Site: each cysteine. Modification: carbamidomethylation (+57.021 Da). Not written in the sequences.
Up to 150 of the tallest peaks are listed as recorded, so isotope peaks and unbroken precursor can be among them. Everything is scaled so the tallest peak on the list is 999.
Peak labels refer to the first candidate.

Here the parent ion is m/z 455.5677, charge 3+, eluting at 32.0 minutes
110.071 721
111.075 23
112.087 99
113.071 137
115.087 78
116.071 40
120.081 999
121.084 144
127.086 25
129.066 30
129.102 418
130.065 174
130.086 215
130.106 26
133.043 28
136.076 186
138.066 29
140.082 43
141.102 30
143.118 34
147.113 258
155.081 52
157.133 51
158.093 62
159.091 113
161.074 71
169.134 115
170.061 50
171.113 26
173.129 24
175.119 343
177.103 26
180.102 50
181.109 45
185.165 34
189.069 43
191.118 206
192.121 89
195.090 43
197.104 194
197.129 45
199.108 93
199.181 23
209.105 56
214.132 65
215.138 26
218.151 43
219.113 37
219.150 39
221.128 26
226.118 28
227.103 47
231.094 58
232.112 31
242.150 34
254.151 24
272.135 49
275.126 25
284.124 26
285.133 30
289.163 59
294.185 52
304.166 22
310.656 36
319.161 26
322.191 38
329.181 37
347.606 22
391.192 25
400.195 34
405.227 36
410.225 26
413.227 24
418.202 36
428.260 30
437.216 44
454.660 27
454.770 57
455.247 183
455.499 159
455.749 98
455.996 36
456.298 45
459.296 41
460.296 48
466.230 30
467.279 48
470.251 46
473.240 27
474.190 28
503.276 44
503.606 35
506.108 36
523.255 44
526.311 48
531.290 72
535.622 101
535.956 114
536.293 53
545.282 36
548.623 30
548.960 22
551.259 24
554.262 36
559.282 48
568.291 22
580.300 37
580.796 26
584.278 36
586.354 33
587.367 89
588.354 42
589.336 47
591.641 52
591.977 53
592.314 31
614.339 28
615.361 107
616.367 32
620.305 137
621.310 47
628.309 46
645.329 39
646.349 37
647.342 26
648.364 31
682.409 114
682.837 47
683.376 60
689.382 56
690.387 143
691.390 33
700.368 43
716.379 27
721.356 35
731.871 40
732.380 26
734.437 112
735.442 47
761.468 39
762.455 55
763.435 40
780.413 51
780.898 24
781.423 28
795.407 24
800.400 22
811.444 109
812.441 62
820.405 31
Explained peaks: 147.113 y1, 545.282 y4, 209.105 b2, 322.191 b3, 437.216 b4, 219.113 b4^2, 584.278 b5, 820.405 b7, 129.102 y1-18, 130.086 y1-17, 391.192 y3-17, 181.109 a2, 110.071 immonium H, 120.081 immonium F, 111.075 immonium H+i, 121.084 immonium F+i, 130.106 y1-18+i
ID: HALDFVHHFNK, confident
Mods: none; Calculated mass: 1363.6786 Da; Precursor mass error: +2.0 ppm; Matched intensity: 30%; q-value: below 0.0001; Organism: Oryctolagus cuniculus; Observed mass: 1363.681 Da

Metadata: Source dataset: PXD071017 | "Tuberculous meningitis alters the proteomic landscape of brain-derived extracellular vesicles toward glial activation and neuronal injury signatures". Sample: Oryctolagus cuniculus. Recorded for this sample: material: brain-derived extracellular vesicles. Peptides were generated by digestion with trypsin. The experiment used Orbitrap Exploris 240 as its mass spectrometer.